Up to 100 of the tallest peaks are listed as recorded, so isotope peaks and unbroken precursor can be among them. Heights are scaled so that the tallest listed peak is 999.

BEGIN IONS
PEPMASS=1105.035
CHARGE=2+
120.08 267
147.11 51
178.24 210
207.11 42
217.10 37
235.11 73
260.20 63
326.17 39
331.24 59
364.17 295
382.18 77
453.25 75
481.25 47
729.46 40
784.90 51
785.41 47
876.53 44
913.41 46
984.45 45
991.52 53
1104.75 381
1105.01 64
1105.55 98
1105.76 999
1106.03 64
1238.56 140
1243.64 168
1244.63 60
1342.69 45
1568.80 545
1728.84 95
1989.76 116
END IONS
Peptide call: FSFVC[Carbamidomethyl]PEVHDDFGLLDALK
Conf.: 99%
Modifications: carbamidomethylation on C5
Monoisotopic mass: 2208.0561 Da
Matched intensity: 48%
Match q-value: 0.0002
Protein match: Pre-rRNA-processing protein TSR1 homolog (LOC113502382, A0A7E5WGA3)
Neutral mass: 2208.055 Da
Order not shown by the fragments: F1-S2, P6-E7, H9-D11, G13-D16
Explained peaks: 147.11 (y1), 260.20 (y2), 331.24 (y3), 729.46 (y7), 876.53 (y8), 1243.64 (y11), 1342.69 (y12), 1568.80 (y14), 784.90 (y14++), 1728.84 (y15), 235.11 (b2), 382.18 (b3), 481.25 (b4), 217.10 (b2-H2O), 364.17 (b3-H2O), 207.11 (a2), 453.25 (a4), 326.17 (int(PEV)), 120.08 (imm(F))

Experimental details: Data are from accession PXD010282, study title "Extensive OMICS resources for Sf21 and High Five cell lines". The study covers Spodoptera frugiperda and Trichoplusia ni. Conditions of this sample: strain: High Five; material: cells; extract: tryptic peptides, high pH reversed-phase prefractionated; method: MaxQuant Andromeda peak list, HCD FTMS. Proteolytic enzyme: trypsin. These are deconvoluted peaks, so an ion of higher charge, the precursor included, can appear at its 1+ m/z.